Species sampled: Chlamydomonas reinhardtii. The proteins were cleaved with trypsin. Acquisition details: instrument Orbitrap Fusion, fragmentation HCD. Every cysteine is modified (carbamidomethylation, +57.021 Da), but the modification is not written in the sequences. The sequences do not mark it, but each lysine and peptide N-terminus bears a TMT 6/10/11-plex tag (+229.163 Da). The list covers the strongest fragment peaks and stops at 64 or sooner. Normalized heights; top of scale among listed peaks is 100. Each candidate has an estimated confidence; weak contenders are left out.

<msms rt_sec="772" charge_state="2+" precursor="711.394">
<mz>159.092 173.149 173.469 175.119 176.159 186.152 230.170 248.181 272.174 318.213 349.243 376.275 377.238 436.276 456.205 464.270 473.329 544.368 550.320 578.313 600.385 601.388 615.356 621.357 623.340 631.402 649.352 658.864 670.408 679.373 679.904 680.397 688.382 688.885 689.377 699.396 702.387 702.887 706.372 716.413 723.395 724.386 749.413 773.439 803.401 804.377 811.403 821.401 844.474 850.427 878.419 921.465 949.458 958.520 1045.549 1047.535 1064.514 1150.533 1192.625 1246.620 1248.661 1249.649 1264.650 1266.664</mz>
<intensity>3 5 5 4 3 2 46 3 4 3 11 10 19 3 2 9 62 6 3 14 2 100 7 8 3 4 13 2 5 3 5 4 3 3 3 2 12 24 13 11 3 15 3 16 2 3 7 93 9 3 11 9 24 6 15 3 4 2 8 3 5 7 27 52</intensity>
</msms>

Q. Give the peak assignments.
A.
230.170: cleaved tag
349.243: a1
376.275: y1
377.238: b1
436.276: a2
464.270: b2
473.329: y2
544.368: y3
550.320: a3
578.313: b3
601.388: y4
621.357: a4
649.352: b4
702.387: precursor-H2O 2+
702.887: precursor-NH3 2+
706.372: b5
716.413: y5
773.439: y6
804.377: b6-NH3
821.401: b6
844.474: y7
850.427: a7
878.419: b7
921.465: a8
949.458: b8
958.520: y8
1045.549: y9

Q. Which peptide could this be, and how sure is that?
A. FSNAGN[+0.9840]GAPK
ID confidence: 99%